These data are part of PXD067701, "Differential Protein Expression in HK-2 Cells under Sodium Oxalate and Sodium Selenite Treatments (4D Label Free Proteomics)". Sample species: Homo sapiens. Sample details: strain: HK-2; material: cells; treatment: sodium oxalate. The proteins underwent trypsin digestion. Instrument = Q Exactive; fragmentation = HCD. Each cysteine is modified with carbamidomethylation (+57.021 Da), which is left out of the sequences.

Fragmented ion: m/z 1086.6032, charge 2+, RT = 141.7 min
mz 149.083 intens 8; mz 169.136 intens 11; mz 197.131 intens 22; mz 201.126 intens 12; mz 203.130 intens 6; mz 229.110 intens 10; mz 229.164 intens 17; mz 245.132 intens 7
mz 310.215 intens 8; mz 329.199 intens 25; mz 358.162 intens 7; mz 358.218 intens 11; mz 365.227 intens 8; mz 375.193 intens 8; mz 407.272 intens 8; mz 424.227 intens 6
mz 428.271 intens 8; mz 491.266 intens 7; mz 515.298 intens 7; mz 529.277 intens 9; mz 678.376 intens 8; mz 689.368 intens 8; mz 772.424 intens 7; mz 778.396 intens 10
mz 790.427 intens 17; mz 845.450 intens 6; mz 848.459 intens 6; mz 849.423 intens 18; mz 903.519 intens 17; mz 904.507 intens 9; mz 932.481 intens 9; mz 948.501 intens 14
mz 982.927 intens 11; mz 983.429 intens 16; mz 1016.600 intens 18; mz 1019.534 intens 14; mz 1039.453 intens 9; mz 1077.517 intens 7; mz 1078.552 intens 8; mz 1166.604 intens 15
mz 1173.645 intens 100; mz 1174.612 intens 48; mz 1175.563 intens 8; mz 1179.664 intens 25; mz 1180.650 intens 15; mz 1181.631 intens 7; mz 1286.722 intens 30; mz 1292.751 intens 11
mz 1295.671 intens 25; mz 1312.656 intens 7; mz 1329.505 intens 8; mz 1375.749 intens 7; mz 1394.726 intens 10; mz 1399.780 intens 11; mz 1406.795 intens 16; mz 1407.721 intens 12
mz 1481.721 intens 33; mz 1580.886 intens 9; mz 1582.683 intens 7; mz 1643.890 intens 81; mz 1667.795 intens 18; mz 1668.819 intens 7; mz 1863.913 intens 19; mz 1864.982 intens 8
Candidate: DLEK[Carbamyl]PFLLPVEAVYSVPGR
Conf.: 0.40
Not ruled out: another sequence or form [0.60]
Precursor neutral mass: 2171.192 Da
Assignments:
mz 149.083 intens 8 unknown; mz 169.136 intens 11 unknown; mz 197.131 intens 22 unknown; mz 201.126 intens 12 a2; mz 203.130 intens 6 unknown; mz 229.110 intens 10 unknown; mz 229.164 intens 17 unknown; mz 245.132 intens 7 unknown
mz 310.215 intens 8 internal-LPV; mz 329.199 intens 25 y3; mz 358.162 intens 7 b3; mz 358.218 intens 11 unknown; mz 365.227 intens 8 unknown; mz 375.193 intens 8 unknown; mz 407.272 intens 8 unknown; mz 424.227 intens 6 unknown
mz 428.271 intens 8 y4; mz 491.266 intens 7 unknown; mz 515.298 intens 7 y5; mz 529.277 intens 9 unknown; mz 678.376 intens 8 unknown; mz 689.368 intens 8 b12-H2O^2; mz 772.424 intens 7 unknown; mz 778.396 intens 10 unknown
mz 790.427 intens 17 unknown; mz 845.450 intens 6 unknown; mz 848.459 intens 6 y8; mz 849.423 intens 18 unknown; mz 903.519 intens 17 unknown; mz 904.507 intens 9 unknown; mz 932.481 intens 9 unknown; mz 948.501 intens 14 unknown
mz 982.927 intens 11 unknown; mz 983.429 intens 16 unknown; mz 1016.600 intens 18 unknown; mz 1019.534 intens 14 unknown; mz 1039.453 intens 9 unknown; mz 1077.517 intens 7 unknown; mz 1078.552 intens 8 unknown; mz 1166.604 intens 15 unknown
mz 1173.645 intens 100 y11; mz 1174.612 intens 48 unknown; mz 1175.563 intens 8 unknown; mz 1179.664 intens 25 unknown; mz 1180.650 intens 15 unknown; mz 1181.631 intens 7 unknown; mz 1286.722 intens 30 y12; mz 1292.751 intens 11 unknown
mz 1295.671 intens 25 unknown; mz 1312.656 intens 7 unknown; mz 1329.505 intens 8 unknown; mz 1375.749 intens 7 unknown; mz 1394.726 intens 10 unknown; mz 1399.780 intens 11 y13; mz 1406.795 intens 16 unknown; mz 1407.721 intens 12 unknown
mz 1481.721 intens 33 unknown; mz 1580.886 intens 9 unknown; mz 1582.683 intens 7 unknown; mz 1643.890 intens 81 y15; mz 1667.795 intens 18 unknown; mz 1668.819 intens 7 unknown; mz 1863.913 intens 19 unknown; mz 1864.982 intens 8 unknown